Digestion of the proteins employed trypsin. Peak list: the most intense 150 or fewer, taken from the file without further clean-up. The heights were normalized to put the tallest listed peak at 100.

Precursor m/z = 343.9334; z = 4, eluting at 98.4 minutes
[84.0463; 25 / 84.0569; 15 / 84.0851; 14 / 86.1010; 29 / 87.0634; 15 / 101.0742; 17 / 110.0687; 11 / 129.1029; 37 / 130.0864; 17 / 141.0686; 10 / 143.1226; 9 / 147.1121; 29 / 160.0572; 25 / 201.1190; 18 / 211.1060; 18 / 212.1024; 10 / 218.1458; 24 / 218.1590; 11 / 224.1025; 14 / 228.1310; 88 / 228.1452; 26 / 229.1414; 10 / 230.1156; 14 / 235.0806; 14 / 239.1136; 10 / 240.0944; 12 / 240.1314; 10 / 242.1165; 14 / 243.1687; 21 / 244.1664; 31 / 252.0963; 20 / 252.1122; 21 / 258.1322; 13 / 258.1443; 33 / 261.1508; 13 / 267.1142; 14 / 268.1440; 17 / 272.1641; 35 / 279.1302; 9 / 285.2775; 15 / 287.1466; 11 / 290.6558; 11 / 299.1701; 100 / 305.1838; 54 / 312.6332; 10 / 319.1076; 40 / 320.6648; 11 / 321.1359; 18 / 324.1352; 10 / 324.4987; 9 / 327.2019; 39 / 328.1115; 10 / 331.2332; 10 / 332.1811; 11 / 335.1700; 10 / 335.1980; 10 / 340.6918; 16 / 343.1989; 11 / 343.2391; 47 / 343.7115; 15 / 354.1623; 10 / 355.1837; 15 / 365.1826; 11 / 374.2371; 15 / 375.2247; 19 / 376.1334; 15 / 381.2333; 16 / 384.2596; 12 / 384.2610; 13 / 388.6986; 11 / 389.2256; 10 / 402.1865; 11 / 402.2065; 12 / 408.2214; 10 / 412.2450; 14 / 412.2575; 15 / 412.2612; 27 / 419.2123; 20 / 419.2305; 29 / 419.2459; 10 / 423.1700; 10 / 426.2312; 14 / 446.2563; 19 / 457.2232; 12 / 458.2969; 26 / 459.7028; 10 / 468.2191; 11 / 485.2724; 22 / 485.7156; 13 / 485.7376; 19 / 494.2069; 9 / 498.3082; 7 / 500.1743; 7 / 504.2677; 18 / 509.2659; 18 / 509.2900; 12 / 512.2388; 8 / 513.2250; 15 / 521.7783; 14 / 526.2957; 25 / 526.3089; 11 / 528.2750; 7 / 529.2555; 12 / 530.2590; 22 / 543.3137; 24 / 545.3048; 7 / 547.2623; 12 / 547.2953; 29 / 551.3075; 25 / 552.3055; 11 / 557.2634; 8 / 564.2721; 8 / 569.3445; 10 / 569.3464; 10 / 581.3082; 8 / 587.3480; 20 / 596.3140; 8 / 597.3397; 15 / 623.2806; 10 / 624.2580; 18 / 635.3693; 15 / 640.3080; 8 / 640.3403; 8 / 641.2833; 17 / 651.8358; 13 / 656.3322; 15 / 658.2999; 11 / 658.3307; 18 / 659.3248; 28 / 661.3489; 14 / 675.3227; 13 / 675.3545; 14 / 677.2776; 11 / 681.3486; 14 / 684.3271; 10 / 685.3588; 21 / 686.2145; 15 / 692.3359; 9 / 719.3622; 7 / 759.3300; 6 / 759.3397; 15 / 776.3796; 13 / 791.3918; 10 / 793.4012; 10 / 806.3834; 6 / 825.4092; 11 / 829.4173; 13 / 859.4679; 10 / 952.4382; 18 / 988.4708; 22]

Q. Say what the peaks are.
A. 129.1029 y_1-H2O; 130.0864 y_1-NH3; 147.1121 y_1; 201.1190 y_2-NH3; 211.1060 b_2-NH3; 218.1458 y_2; 228.1310 b_2; 299.1701 b_3; 305.1838 y_3; 384.2596 a_4; 388.6986 y_7^2; 412.2575 b_4; 419.2305 y_4; 509.2659 b_5-NH3; 526.2957 b_5; 530.2590 y_5-NH3; 597.3397 b_6; 675.3545 y_6; 681.3486 b_7-NH3; 776.3796 y_7; 829.4173 y_8-H2O

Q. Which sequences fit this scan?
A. VQALNATQQNSAK 0.99

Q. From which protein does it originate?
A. Disulfide isomerase/thiol-disulfide oxidase (HPATCC43504_01515, A0AAD1DFH8, Helicobacter pylori), residues 111 to 123 (not unique: other genes encoding it, 2).

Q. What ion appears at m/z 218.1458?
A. The peak at m/z 218.1458 comes from y_2, that is, the last 2 residues (AK), charge 1+.